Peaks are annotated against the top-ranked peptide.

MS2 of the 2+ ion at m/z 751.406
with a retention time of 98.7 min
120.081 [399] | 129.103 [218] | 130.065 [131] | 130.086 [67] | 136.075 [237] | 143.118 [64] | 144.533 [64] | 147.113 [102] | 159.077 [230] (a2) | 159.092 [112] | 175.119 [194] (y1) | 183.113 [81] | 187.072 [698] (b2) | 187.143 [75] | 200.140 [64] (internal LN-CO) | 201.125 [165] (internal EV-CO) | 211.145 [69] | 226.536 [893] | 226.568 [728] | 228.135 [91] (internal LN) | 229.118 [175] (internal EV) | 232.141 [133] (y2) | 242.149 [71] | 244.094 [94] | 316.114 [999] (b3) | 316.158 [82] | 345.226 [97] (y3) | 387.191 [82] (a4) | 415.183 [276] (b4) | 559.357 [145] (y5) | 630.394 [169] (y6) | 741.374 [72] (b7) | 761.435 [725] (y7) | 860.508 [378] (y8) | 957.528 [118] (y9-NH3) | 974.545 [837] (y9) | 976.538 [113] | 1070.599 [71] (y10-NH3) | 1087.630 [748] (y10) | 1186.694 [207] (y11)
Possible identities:
* DAEVLNVMATIIGR, probability 0.99
Mods: none
Calculated monoisotopic mass: 1500.7970 Da
Bond coverage: 11 of 13
Residues whose order the peaks leave open: D1-A2, T10-I11

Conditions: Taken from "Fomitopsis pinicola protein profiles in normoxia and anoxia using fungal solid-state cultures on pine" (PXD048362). The sample material stems from Fomitopsis pinicola. Cleaved with trypsin. The spectra were recorded on Orbitrap Exploris 480.